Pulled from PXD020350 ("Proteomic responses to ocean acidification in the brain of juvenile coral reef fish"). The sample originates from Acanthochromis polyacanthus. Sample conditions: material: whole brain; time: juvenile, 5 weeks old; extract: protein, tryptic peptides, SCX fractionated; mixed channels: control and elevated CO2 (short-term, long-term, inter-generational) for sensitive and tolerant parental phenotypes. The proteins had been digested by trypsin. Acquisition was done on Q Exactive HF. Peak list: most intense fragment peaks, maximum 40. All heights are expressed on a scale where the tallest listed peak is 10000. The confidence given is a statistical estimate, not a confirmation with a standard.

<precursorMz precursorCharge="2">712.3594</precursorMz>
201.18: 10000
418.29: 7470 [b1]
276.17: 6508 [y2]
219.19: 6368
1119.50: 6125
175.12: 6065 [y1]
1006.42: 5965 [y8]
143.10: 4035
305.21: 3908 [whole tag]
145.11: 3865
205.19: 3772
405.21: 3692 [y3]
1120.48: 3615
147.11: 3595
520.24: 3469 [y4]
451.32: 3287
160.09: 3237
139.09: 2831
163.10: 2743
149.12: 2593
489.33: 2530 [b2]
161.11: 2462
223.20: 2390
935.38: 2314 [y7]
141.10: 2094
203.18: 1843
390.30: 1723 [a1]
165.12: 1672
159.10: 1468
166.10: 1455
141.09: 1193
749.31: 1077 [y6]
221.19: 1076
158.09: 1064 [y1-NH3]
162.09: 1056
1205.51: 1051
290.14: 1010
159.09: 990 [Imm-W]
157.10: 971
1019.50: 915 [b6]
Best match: (+304.21)-IAWNDDETR (prob. 99%)
Modified residues: an iTRAQ 8-plex tag on the N-terminus | Mass error: -0.3 ppm | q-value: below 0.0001 | From protein: Propionyl-CoA carboxylase alpha chain, mitochondrial (A0A3Q1ECV9) | Residues: 147-155 | Organism: Acanthochromis polyacanthus | Order not fixed by the main ion series: N4-D5